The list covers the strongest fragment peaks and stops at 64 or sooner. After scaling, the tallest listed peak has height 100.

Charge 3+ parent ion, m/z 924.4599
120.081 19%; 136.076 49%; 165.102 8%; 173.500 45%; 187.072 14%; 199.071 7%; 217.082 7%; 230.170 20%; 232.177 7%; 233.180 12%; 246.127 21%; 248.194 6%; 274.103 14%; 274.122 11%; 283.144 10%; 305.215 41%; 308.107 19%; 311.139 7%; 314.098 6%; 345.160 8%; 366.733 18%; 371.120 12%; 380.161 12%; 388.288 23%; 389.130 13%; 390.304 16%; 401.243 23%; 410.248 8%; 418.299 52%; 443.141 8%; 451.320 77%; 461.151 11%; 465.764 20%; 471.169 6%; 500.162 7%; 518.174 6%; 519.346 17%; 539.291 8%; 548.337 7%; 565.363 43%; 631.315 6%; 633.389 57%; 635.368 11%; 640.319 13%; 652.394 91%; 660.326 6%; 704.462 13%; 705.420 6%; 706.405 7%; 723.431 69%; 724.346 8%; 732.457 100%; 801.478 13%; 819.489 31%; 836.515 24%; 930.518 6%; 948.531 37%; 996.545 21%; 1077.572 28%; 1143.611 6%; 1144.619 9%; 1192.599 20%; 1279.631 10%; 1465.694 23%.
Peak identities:
451.320  y1
565.363  y2
652.394  y3
723.431  y4
836.515  y5
996.545  y6
1143.611  y7
418.299  b1
519.346  b2
633.389  b3
732.457  b4
819.489  b5
948.531  b6
1077.572  b7
1192.599  b8
1279.631  b9
1465.694  b11
548.337  y2-NH3
635.368  y3-NH3
705.420  y4-H2O
706.405  y4-NH3
410.248  y5-NH3 2+
801.478  b5-H2O
930.518  b6-H2O
390.304  a1
704.462  a4
187.072  int GE
199.071  int SE-H2O
217.082  int SE
246.127  int C(cam)L-CO
274.103  int SGE
274.122  int C(cam)L
283.144  int YF-CO
308.107  int FC(cam)
311.139  int YF
345.160  int C(cam)LA
389.130  int EDSG
461.151  int SEED
471.169  int YFC(cam)
120.081  imm F
136.076  imm Y
305.215  intact tag
1144.619  y7 isotope
Candidates, best first:
  (tmtpro)-ITNVSEEDSGEYFC(cam)LASNK(tmtpro) (99%)
Mods: a TMTpro tag on the N-terminus, carbamidomethylation on C14 and a TMTpro tag on K19; Calculated mass: 2770.3617 Da; Explained intensity: 79%; Source protein: Neurofascin (Nfasc, P97685); Position in protein: 303-321; Taxon: Rattus norvegicus; Observed mass: 2770.358 Da; Stretches of unproven order: G10-E11

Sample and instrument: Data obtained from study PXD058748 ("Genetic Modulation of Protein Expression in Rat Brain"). Species: Rattus norvegicus. Sample conditions: material: whole brain. The sample was digested using trypsin. Mass spectrometer Orbitrap Fusion, fragmentation HCD.